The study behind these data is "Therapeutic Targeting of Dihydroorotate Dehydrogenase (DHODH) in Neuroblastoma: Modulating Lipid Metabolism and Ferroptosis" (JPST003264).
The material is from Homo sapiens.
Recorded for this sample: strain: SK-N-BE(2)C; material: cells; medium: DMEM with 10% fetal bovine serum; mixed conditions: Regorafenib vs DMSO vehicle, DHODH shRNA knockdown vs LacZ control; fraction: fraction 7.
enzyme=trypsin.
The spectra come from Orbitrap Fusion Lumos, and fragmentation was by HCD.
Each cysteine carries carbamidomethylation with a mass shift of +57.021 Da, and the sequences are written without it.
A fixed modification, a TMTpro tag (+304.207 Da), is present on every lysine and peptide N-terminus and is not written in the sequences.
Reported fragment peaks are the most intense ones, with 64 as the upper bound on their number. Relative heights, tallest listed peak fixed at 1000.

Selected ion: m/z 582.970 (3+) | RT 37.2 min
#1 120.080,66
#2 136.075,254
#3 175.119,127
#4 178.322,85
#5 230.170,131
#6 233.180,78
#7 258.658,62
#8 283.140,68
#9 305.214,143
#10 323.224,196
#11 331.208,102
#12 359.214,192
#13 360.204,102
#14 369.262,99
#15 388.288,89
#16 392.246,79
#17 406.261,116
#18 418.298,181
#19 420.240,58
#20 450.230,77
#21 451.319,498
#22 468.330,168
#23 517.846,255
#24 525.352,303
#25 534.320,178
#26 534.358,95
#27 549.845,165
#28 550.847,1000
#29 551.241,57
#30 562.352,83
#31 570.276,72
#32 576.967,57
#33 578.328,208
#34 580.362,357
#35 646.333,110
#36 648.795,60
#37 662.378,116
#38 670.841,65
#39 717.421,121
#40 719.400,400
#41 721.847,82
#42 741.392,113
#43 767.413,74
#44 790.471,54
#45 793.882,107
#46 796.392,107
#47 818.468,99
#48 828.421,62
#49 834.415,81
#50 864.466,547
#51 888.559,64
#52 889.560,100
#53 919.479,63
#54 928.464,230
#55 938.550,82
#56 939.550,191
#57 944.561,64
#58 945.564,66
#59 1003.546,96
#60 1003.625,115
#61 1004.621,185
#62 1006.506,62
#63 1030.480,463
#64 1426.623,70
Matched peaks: 136.075 = Imm-Y, 305.214 = whole tag, 359.214 = y3^2+, 418.298 = b1, 451.319 = y1, 562.352 = y2-H2O, 576.967 = prec-H2O^3+, 578.328 = b2, 580.362 = y2, 648.795 = b8^2+, 717.421 = y3, 741.392 = b3, 828.421 = b4, 919.479 = y5, 1006.506 = y6, 1030.480 = b6
Best match: LCYSSDHEK (confidence 99%)
Calculated monoisotopic mass: 1745.8904 Da
Intensity explained: 30%
Bond coverage: 7 of 8
From protein: Glutathione S-transferase Mu 3 (GSTM3, P21266)